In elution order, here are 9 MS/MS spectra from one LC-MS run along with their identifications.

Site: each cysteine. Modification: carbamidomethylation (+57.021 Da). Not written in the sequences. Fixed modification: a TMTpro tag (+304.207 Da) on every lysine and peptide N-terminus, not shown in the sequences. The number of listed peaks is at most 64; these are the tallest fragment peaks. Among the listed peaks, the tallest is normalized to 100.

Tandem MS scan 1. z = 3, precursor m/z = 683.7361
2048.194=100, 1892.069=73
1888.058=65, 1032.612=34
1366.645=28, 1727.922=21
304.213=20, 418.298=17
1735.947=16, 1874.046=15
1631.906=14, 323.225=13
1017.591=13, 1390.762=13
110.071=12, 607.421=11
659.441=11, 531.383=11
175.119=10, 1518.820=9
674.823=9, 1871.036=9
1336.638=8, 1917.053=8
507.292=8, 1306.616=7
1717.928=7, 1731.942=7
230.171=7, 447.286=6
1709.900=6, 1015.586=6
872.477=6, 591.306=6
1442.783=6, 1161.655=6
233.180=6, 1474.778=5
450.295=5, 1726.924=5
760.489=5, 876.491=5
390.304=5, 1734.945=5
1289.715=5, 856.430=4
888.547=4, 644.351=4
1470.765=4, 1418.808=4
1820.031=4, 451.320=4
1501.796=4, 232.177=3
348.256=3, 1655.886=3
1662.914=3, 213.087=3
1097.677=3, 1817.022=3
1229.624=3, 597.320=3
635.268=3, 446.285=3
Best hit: LLQTQEPVNDKR
Estimated probability: 0.99
Next best: none found
Formula: C77[13C]14H155N21[15N]4O27; Intensity explained: 28%; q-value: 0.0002; Protein's organism: Rattus norvegicus
Peak assignments:
2048.194=100 unknown, 1892.069=73 unknown
1888.058=65 unknown, 1032.612=34 y6
1366.645=28 unknown, 1727.922=21 unknown
304.213=20 y2++, 418.298=17 b1
1735.947=16 unknown, 1874.046=15 unknown
1631.906=14 y11, 323.225=13 unknown
1017.591=13 b6, 1390.762=13 y9
110.071=12 unknown, 607.421=11 y2
659.441=11 b3, 531.383=11 b2
175.119=10 y1, 1518.820=9 y10
674.823=9 unknown, 1871.036=9 unknown
1336.638=8 unknown, 1917.053=8 unknown
507.292=8 unknown, 1306.616=7 unknown
1717.928=7 unknown, 1731.942=7 unknown
230.171=7 unknown, 447.286=6 unknown
1709.900=6 unknown, 1015.586=6 y6-NH3
872.477=6 unknown, 591.306=6 unknown
1442.783=6 b10, 1161.655=6 y7
233.180=6 unknown, 1474.778=5 unknown
450.295=5 unknown, 1726.924=5 unknown
760.489=5 b4, 876.491=5 unknown
390.304=5 a1, 1734.945=5 unknown
1289.715=5 y8, 856.430=4 unknown
888.547=4 b5, 644.351=4 unknown
1470.765=4 unknown, 1418.808=4 unknown
1820.031=4 unknown, 451.320=4 unknown
1501.796=4 y10-NH3, 232.177=3 unknown
348.256=3 unknown, 1655.886=3 unknown
1662.914=3 unknown, 213.087=3 unknown
1097.677=3 unknown, 1817.022=3 unknown
1229.624=3 unknown, 597.320=3 unknown
635.268=3 unknown, 446.285=3 unknown

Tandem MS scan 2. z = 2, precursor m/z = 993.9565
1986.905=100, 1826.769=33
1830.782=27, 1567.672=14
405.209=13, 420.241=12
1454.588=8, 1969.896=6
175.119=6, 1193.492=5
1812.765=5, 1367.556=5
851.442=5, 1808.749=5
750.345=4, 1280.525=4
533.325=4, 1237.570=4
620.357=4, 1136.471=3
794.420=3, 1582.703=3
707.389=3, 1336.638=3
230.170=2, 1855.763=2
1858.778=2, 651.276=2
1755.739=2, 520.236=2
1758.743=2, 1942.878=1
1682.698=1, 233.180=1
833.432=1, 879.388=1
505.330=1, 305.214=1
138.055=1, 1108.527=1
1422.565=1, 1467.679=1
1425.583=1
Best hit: DISSSGPCEVMDTER
Estimated probability: 0.99
Next best: none found
Formula: C73[13C]7H132N20[15N]2O32S2; Intensity explained: 70%; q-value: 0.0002; Protein's organism: Rattus norvegicus
Peak assignments:
1986.905=100 precursor, 1826.769=33 unknown
1830.782=27 unknown, 1567.672=14 y14
405.209=13 y3, 420.241=12 b1
1454.588=8 y13, 1969.896=6 unknown
175.119=6 y1, 1193.492=5 y10
1812.765=5 unknown, 1367.556=5 y12
851.442=5 b6, 1808.749=5 unknown
750.345=4 y6, 1280.525=4 y11
533.325=4 b2, 1237.570=4 b9
620.357=4 b3, 1136.471=3 y9
794.420=3 b5, 1582.703=3 b12
707.389=3 b4, 1336.638=3 b10
230.170=2 unknown, 1855.763=2 unknown
1858.778=2 unknown, 651.276=2 y5
1755.739=2 unknown, 520.236=2 y4
1758.743=2 unknown, 1942.878=1 unknown
1682.698=1 unknown, 233.180=1 unknown
833.432=1 b6-H2O, 879.388=1 y7
505.330=1 a2, 305.214=1 intact tag
138.055=1 unknown, 1108.527=1 b8
1422.565=1 unknown, 1467.679=1 b11
1425.583=1 unknown

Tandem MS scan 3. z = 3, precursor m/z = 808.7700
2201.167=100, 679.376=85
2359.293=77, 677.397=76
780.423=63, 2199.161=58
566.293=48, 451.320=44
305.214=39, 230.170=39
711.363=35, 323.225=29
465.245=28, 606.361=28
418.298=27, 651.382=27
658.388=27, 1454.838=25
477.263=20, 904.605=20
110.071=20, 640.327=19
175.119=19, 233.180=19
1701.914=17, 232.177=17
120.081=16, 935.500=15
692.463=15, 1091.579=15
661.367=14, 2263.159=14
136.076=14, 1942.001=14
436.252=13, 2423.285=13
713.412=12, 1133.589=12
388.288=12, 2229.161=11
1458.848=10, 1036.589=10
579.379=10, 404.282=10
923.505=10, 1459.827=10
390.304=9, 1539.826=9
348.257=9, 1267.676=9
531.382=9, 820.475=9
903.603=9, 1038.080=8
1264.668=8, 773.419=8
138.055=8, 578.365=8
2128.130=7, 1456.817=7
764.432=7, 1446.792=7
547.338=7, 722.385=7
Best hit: ILSSDDYGKDLTSVM[Oxidation]R
Estimated probability: 0.90
Next best: none found
Formula: C92[13C]14H176N22[15N]4O35S; Intensity explained: 13%; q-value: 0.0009; Protein's organism: Rattus norvegicus
Peak assignments:
2201.167=100 unknown, 679.376=85 unknown
2359.293=77 unknown, 677.397=76 unknown
780.423=63 unknown, 2199.161=58 unknown
566.293=48 unknown, 451.320=44 unknown
305.214=39 intact tag, 230.170=39 unknown
711.363=35 unknown, 323.225=29 unknown
465.245=28 unknown, 606.361=28 unknown
418.298=27 b1, 651.382=27 unknown
658.388=27 y6-CH4SO, 1454.838=25 unknown
477.263=20 unknown, 904.605=20 unknown
110.071=20 unknown, 640.327=19 unknown
175.119=19 y1, 233.180=19 unknown
1701.914=17 unknown, 232.177=17 unknown
120.081=16 unknown, 935.500=15 b6
692.463=15 unknown, 1091.579=15 unknown
661.367=14 unknown, 2263.159=14 unknown
136.076=14 imm Y, 1942.001=14 unknown
436.252=13 unknown, 2423.285=13 unknown
713.412=12 unknown, 1133.589=12 unknown
388.288=12 unknown, 2229.161=11 unknown
1458.848=10 unknown, 1036.589=10 unknown
579.379=10 unknown, 404.282=10 unknown
923.505=10 unknown, 1459.827=10 unknown
390.304=9 a1, 1539.826=9 unknown
348.257=9 unknown, 1267.676=9 unknown
531.382=9 b2, 820.475=9 b5
903.603=9 unknown, 1038.080=8 unknown
1264.668=8 unknown, 773.419=8 y7-CH4SO
138.055=8 unknown, 578.365=8 unknown
2128.130=7 unknown, 1456.817=7 unknown
764.432=7 unknown, 1446.792=7 unknown
547.338=7 unknown, 722.385=7 y6

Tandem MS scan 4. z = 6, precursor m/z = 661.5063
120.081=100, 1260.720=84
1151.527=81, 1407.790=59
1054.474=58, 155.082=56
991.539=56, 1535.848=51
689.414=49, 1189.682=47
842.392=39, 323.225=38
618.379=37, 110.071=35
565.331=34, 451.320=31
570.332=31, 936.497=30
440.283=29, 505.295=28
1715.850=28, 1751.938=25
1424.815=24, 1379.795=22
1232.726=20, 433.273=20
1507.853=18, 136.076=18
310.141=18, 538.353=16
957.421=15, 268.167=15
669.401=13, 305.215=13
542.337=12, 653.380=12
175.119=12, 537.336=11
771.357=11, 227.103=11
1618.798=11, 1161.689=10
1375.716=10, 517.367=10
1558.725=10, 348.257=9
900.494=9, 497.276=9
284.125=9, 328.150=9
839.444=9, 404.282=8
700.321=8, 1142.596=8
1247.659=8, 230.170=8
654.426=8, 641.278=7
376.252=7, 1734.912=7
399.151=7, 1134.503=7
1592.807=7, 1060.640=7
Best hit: AELAPETTETPVETPETVQATDLSVNPGEDSK
Estimated probability: 0.90
Next best: none found
Formula: C157[13C]14H277N37[15N]4O65; Intensity explained: 16%; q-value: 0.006; Protein's organism: Rattus norvegicus
Peak assignments:
120.081=100 unknown, 1260.720=84 unknown
1151.527=81 unknown, 1407.790=59 unknown
1054.474=58 unknown, 155.082=56 unknown
991.539=56 unknown, 1535.848=51 unknown
689.414=49 b4, 1189.682=47 unknown
842.392=39 unknown, 323.225=38 unknown
618.379=37 b3, 110.071=35 unknown
565.331=34 unknown, 451.320=31 y1
570.332=31 unknown, 936.497=30 y6
440.283=29 unknown, 505.295=28 b2
1715.850=28 unknown, 1751.938=25 unknown
1424.815=24 unknown, 1379.795=22 unknown
1232.726=20 unknown, 433.273=20 unknown
1507.853=18 unknown, 136.076=18 unknown
310.141=18 unknown, 538.353=16 y2
957.421=15 unknown, 268.167=15 unknown
669.401=13 unknown, 305.215=13 intact tag
542.337=12 unknown, 653.380=12 y3
175.119=12 unknown, 537.336=11 unknown
771.357=11 unknown, 227.103=11 unknown
1618.798=11 unknown, 1161.689=10 unknown
1375.716=10 unknown, 517.367=10 unknown
1558.725=10 unknown, 348.257=9 a1
900.494=9 unknown, 497.276=9 unknown
284.125=9 unknown, 328.150=9 unknown
839.444=9 y5, 404.282=8 unknown
700.321=8 unknown, 1142.596=8 unknown
1247.659=8 unknown, 230.170=8 unknown
654.426=8 unknown, 641.278=7 unknown
376.252=7 b1, 1734.912=7 unknown
399.151=7 unknown, 1134.503=7 unknown
1592.807=7 unknown, 1060.640=7 unknown

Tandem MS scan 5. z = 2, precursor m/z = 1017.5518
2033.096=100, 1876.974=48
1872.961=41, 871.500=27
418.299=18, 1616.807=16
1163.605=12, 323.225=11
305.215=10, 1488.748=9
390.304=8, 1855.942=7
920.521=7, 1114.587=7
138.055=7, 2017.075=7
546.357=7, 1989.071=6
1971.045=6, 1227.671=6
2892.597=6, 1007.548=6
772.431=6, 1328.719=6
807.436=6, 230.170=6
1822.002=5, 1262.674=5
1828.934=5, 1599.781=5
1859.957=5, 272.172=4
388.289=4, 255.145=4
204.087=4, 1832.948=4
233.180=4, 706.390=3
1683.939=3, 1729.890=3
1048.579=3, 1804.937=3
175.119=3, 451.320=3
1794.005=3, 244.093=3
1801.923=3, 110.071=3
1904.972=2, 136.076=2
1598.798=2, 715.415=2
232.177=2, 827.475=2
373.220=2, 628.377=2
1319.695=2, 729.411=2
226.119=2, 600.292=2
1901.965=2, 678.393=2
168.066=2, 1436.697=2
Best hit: IQCTLQDVGSALATPR
Estimated probability: 0.99
Next best: none found
Formula: C80[13C]7H149N23[15N]2O28S; Intensity explained: 36%; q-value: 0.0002; Protein's organism: Rattus norvegicus
Peak assignments:
2033.096=100 unknown, 1876.974=48 unknown
1872.961=41 unknown, 871.500=27 y9
418.299=18 b1, 1616.807=16 y15
1163.605=12 b7, 323.225=11 unknown
305.215=10 intact tag, 1488.748=9 y14
390.304=8 a1, 1855.942=7 unknown
920.521=7 b5, 1114.587=7 y11
138.055=7 unknown, 2017.075=7 unknown
546.357=7 b2, 1989.071=6 unknown
1971.045=6 unknown, 1227.671=6 y12
2892.597=6 unknown, 1007.548=6 unknown
772.431=6 y8, 1328.719=6 y13
807.436=6 b4, 230.170=6 unknown
1822.002=5 unknown, 1262.674=5 b8
1828.934=5 unknown, 1599.781=5 y15-NH3
1859.957=5 unknown, 272.172=4 y2
388.289=4 unknown, 255.145=4 y2-NH3
204.087=4 unknown, 1832.948=4 unknown
233.180=4 unknown, 706.390=3 b3
1683.939=3 unknown, 1729.890=3 unknown
1048.579=3 b6, 1804.937=3 unknown
175.119=3 y1, 451.320=3 unknown
1794.005=3 unknown, 244.093=3 unknown
1801.923=3 unknown, 110.071=3 unknown
1904.972=2 unknown, 136.076=2 unknown
1598.798=2 y15-H2O, 715.415=2 y7
232.177=2 unknown, 827.475=2 unknown
373.220=2 y3, 628.377=2 y6
1319.695=2 b9, 729.411=2 unknown
226.119=2 unknown, 600.292=2 unknown
1901.965=2 unknown, 678.393=2 a3
168.066=2 unknown, 1436.697=2 unknown

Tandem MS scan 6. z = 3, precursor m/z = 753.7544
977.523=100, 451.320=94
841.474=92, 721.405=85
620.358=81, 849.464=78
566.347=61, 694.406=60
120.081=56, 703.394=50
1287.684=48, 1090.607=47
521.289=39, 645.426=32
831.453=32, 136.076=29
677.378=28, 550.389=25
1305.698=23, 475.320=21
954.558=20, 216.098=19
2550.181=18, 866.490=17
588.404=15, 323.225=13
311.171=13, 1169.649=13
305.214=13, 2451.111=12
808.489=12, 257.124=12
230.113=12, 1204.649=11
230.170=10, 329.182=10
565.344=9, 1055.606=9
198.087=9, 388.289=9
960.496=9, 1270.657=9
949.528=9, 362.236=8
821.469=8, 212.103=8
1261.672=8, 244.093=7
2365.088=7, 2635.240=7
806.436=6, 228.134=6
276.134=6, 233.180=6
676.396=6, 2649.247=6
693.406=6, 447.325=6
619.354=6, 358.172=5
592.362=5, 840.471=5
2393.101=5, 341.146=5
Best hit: TDVTQQLNTLFQDK
Estimated probability: 0.99
Next best: none found
Formula: C87[13C]14H165N21[15N]4O32; Intensity explained: 79%; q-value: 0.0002; Protein's organism: Rattus norvegicus
Peak assignments:
977.523=100 b6, 451.320=94 y1
841.474=92 y4, 721.405=85 b4
620.358=81 b3, 849.464=78 b5
566.347=61 y2, 694.406=60 y3
120.081=56 imm F, 703.394=50 b4-H2O
1287.684=48 b9-H2O, 1090.607=47 b7
521.289=39 b2, 645.426=32 unknown
831.453=32 b5-H2O, 136.076=29 unknown
677.378=28 y3-NH3, 550.389=25 unknown
1305.698=23 b9, 475.320=21 unknown
954.558=20 y5, 216.098=19 internal NT
2550.181=18 unknown, 866.490=17 unknown
588.404=15 unknown, 323.225=13 unknown
311.171=13 internal VTQ-H2O, 1169.649=13 y7
305.214=13 intact tag, 2451.111=12 unknown
808.489=12 unknown, 257.124=12 internal QQ
230.113=12 internal TQ, 1204.649=11 b8
230.170=10 unknown, 329.182=10 internal VTQ
565.344=9 unknown, 1055.606=9 y6
198.087=9 internal NT-H2O, 388.289=9 unknown
960.496=9 b6-NH3, 1270.657=9 unknown
949.528=9 a6, 362.236=8 unknown
821.469=8 a5, 212.103=8 internal TQ-H2O
1261.672=8 unknown, 244.093=7 internal QD
2365.088=7 unknown, 2635.240=7 unknown
806.436=6 unknown, 228.134=6 internal LN
276.134=6 internal FQ, 233.180=6 unknown
676.396=6 y3-H2O, 2649.247=6 unknown
693.406=6 a4, 447.325=6 unknown
619.354=6 unknown, 358.172=5 internal TQQ
592.362=5 a3, 840.471=5 unknown
2393.101=5 unknown, 341.146=5 unknown

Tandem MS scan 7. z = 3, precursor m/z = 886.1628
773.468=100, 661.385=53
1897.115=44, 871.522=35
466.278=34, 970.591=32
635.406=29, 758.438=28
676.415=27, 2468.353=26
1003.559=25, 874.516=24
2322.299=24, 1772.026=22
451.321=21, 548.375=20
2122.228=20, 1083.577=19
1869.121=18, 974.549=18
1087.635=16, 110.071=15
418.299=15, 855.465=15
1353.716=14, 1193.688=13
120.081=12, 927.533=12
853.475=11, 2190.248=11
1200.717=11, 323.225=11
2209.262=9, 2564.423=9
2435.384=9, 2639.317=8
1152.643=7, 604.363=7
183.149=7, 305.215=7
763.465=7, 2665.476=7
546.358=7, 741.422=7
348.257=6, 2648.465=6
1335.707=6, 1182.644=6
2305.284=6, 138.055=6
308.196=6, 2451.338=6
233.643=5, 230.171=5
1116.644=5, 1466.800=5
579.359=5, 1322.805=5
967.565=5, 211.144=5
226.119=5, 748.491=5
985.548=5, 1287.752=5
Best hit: IVDDQVILSSSSSCLLPSK
Estimated probability: 0.90
Next best: none found
Formula: C103[13C]14H200N24[15N]4O38S; Intensity explained: 13%; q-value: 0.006; Protein's organism: Rattus norvegicus
Peak assignments:
773.468=100 unknown, 661.385=53 unknown
1897.115=44 unknown, 871.522=35 unknown
466.278=34 unknown, 970.591=32 unknown
635.406=29 y3, 758.438=28 unknown
676.415=27 unknown, 2468.353=26 unknown
1003.559=25 unknown, 874.516=24 unknown
2322.299=24 unknown, 1772.026=22 unknown
451.321=21 y1, 548.375=20 unknown
2122.228=20 unknown, 1083.577=19 unknown
1869.121=18 unknown, 974.549=18 b6
1087.635=16 b7, 110.071=15 unknown
418.299=15 b1, 855.465=15 unknown
1353.716=14 unknown, 1193.688=13 unknown
120.081=12 unknown, 927.533=12 unknown
853.475=11 unknown, 2190.248=11 unknown
1200.717=11 b8, 323.225=11 unknown
2209.262=9 unknown, 2564.423=9 unknown
2435.384=9 unknown, 2639.317=8 unknown
1152.643=7 unknown, 604.363=7 unknown
183.149=7 unknown, 305.215=7 intact tag
763.465=7 unknown, 2665.476=7 unknown
546.358=7 unknown, 741.422=7 unknown
348.257=6 unknown, 2648.465=6 unknown
1335.707=6 unknown, 1182.644=6 unknown
2305.284=6 unknown, 138.055=6 unknown
308.196=6 unknown, 2451.338=6 unknown
233.643=5 unknown, 230.171=5 unknown
1116.644=5 unknown, 1466.800=5 unknown
579.359=5 unknown, 1322.805=5 unknown
967.565=5 unknown, 211.144=5 unknown
226.119=5 unknown, 748.491=5 y4
985.548=5 unknown, 1287.752=5 b9

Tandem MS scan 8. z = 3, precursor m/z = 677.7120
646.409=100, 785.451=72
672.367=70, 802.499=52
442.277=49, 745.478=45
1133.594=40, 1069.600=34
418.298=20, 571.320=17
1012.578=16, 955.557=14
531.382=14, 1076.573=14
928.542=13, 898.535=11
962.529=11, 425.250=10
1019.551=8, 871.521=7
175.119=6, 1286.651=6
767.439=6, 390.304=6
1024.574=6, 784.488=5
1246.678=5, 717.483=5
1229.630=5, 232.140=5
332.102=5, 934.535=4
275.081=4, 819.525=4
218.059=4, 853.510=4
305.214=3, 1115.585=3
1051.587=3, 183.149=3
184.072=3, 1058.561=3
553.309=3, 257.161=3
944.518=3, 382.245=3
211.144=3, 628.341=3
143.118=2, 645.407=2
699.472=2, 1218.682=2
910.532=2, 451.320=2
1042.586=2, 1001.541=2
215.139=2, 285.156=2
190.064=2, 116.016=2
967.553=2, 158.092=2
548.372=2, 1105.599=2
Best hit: ILDVGCGGGLLTEPLGR
Estimated probability: 0.99
Next best: none found
Formula: C82[13C]7H152N22[15N]2O27S; Intensity explained: 92%; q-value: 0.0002; Protein's organism: Rattus norvegicus
Peak assignments:
646.409=100 b3, 785.451=72 y7
672.367=70 y6, 802.499=52 b5
442.277=49 y4, 745.478=45 b4
1133.594=40 b9, 1069.600=34 y11
418.298=20 b1, 571.320=17 y5
1012.578=16 y10, 955.557=14 y9
531.382=14 b2, 1076.573=14 b8
928.542=13 unknown, 898.535=11 y8
962.529=11 b6, 425.250=10 y4-NH3
1019.551=8 b7, 871.521=7 unknown
175.119=6 y1, 1286.651=6 y13
767.439=6 y7-H2O, 390.304=6 a1
1024.574=6 unknown, 784.488=5 b5-H2O
1246.678=5 b10, 717.483=5 a4
1229.630=5 y12, 232.140=5 y2
332.102=5 internal GCGG, 934.535=4 a6
275.081=4 internal GCG, 819.525=4 unknown
218.059=4 internal GC, 853.510=4 unknown
305.214=3 intact tag, 1115.585=3 b9-H2O
1051.587=3 y11-H2O, 183.149=3 internal PL-CO
184.072=3 unknown, 1058.561=3 b8-H2O
553.309=3 y5-H2O, 257.161=3 unknown
944.518=3 b6-H2O, 382.245=3 unknown
211.144=3 internal PL, 628.341=3 unknown
143.118=2 unknown, 645.407=2 unknown
699.472=2 unknown, 1218.682=2 a10
910.532=2 unknown, 451.320=2 unknown
1042.586=2 unknown, 1001.541=2 b7-H2O
215.139=2 internal LT, 285.156=2 internal GGGL
190.064=2 internal GC-CO, 116.016=2 unknown
967.553=2 unknown, 158.092=2 y1-NH3
548.372=2 unknown, 1105.599=2 a9

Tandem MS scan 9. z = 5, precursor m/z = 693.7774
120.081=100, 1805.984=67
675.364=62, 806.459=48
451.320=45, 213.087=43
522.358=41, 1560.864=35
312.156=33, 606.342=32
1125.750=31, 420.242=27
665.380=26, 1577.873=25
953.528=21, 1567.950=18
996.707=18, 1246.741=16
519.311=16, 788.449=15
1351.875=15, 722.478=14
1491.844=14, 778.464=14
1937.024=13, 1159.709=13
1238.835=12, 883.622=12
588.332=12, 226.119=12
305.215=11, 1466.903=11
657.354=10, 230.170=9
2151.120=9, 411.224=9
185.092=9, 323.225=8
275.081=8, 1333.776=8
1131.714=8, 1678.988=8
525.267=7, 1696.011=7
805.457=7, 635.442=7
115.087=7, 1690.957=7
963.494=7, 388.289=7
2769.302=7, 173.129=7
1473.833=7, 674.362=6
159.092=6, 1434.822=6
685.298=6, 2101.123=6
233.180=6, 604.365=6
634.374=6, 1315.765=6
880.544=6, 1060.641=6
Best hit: DVSSLFPDVVNCMQTDNLELKK
Estimated probability: 0.90
Next best: none found
Formula: C133[13C]21H253N31[15N]6O47S2; Intensity explained: 55%; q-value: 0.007; Protein's organism: Rattus norvegicus
Peak assignments:
120.081=100 imm F, 1805.984=67 unknown
675.364=62 b4-H2O, 806.459=48 b5
451.320=45 y1, 213.087=43 internal PD
522.358=41 unknown, 1560.864=35 unknown
312.156=33 internal PDV, 606.342=32 b3
1125.750=31 y4, 420.242=27 b1
665.380=26 unknown, 1577.873=25 unknown
953.528=21 b6, 1567.950=18 unknown
996.707=18 y3, 1246.741=16 unknown
519.311=16 b2, 788.449=15 b5-H2O
1351.875=15 unknown, 722.478=14 unknown
1491.844=14 unknown, 778.464=14 a5
1937.024=13 unknown, 1159.709=13 unknown
1238.835=12 y5, 883.622=12 y2
588.332=12 b3-H2O, 226.119=12 unknown
305.215=11 intact tag, 1466.903=11 unknown
657.354=10 unknown, 230.170=9 unknown
2151.120=9 unknown, 411.224=9 internal PDVV
185.092=9 internal PD-CO, 323.225=8 unknown
275.081=8 internal NC, 1333.776=8 unknown
1131.714=8 unknown, 1678.988=8 y9-H2O
525.267=7 internal PDVVN, 1696.011=7 unknown
805.457=7 unknown, 635.442=7 unknown
115.087=7 unknown, 1690.957=7 unknown
963.494=7 unknown, 388.289=7 unknown
2769.302=7 unknown, 173.129=7 unknown
1473.833=7 unknown, 674.362=6 unknown
159.092=6 unknown, 1434.822=6 unknown
685.298=6 internal PDVVNC, 2101.123=6 unknown
233.180=6 unknown, 604.365=6 unknown
634.374=6 unknown, 1315.765=6 unknown
880.544=6 unknown, 1060.641=6 unknown

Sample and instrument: Sample organism: Rattus norvegicus. Experimental condition: material: hippocampus; time: aged (70 weeks old at start); tmt mix: ethanol gavage and water gavage rats; fraction: 8. Proteins were cut into peptides with trypsin. The data come from Q Exactive HF.